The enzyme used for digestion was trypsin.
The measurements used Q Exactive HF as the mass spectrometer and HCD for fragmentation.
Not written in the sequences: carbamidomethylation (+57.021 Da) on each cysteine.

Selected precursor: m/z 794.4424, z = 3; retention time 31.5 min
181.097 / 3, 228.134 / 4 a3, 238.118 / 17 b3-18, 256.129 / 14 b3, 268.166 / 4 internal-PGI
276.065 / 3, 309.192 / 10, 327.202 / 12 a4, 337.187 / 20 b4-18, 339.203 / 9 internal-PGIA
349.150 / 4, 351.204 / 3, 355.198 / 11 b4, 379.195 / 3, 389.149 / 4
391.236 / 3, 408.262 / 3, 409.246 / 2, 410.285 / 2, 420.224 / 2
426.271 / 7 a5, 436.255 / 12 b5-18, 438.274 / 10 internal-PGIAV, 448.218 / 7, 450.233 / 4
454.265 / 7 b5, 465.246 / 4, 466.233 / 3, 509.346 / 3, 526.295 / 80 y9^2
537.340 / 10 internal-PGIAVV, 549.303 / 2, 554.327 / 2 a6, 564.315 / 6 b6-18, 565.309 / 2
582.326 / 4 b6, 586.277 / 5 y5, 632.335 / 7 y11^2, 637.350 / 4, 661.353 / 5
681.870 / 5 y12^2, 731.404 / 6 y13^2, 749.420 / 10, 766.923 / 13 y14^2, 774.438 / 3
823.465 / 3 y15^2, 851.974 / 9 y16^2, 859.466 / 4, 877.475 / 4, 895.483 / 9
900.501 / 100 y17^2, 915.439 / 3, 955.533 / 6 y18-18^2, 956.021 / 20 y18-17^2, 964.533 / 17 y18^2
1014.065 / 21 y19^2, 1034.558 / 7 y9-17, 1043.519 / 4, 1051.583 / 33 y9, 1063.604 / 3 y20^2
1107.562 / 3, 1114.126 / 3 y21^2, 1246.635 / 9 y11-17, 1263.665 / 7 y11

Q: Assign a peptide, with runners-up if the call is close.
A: GPTVVQPGIAVVPDPVLRPCPGR
Reliability: near certain

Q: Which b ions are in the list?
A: b3, b4, b5 and b6.

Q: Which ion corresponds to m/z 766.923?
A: The ion at m/z 766.923 is y14^2, corresponding to the last 14 residues (AVVPDPVLRPCPGR), charge 2+.

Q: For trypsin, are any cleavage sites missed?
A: No, none.

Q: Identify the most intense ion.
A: m/z 900.501 = y17^2; the last 17 residues (PGIAVVPDPVLRPCPGR), charge 2+.